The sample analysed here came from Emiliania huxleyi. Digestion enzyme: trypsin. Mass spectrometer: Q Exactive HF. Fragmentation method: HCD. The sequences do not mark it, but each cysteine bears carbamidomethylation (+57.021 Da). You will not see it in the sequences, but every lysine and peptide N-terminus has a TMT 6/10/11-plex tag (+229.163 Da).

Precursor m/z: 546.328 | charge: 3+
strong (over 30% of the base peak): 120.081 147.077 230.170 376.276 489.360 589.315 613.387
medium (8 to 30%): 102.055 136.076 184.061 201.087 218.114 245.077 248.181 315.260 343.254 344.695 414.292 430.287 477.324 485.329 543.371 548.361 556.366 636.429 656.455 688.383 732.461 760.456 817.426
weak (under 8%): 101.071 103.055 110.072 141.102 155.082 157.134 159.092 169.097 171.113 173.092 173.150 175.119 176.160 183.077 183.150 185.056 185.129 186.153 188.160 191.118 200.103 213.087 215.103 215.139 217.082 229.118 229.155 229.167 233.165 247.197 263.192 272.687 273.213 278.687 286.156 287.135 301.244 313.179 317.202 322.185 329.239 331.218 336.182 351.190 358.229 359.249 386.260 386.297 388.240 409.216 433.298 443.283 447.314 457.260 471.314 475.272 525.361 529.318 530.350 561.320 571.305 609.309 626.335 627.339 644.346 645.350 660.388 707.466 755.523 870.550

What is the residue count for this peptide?
The peptide is 11 residues long.

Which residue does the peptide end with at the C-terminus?
Lysine (K).

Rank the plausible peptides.
SASNVELAFLK
How sure: 99%

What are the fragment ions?
102.055 = immonium E, 120.081 = immonium F, 230.170 = tag ion, 317.202 = b1, 359.249 = y1-NH3, 376.276 = y1, 388.240 = b2, 457.260 = b3-H2O, 475.272 = b3, 489.360 = y2, 561.320 = a4, 571.305 = b4-H2O, 589.315 = b4, 636.429 = y3, 660.388 = a5, 688.383 = b5, 707.466 = y4, 817.426 = b6

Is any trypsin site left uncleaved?
No missed cleavages.